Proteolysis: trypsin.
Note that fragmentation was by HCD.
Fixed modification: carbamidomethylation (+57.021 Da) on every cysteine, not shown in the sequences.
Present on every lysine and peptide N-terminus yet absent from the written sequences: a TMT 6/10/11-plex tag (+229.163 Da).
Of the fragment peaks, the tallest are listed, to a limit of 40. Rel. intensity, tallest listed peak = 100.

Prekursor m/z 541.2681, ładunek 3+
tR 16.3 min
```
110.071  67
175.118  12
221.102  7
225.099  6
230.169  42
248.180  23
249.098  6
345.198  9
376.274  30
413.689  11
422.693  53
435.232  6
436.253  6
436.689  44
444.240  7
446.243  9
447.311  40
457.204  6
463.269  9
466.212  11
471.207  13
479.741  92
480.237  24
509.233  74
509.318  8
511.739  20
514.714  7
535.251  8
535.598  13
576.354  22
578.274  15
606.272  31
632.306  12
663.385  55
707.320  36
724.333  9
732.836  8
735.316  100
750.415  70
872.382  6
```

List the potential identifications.
DTCEHSSEAK
Match confidence: near certain

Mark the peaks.
735.316 b4+ | 750.415 y5+ | 110.071 imm(H) | 663.385 y4+ | 436.689 b5++ | 230.169 whole tag | 447.311 y2+ | 707.320 a4+ | 606.272 b3+ | 376.274 y1+ | 576.354 y3+ | 578.274 a3+ | 446.243 b2+ | 345.198 b1+ | 444.240 y6++ | 514.714 b7-H2O++ | 435.232 y6-H2O++ | 225.099 int HS

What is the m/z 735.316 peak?
Identity of m/z 735.316: b4+ - the first 4 residues (DTCE), charge 1+.

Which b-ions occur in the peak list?
b1, b2, b3, b4 and b5.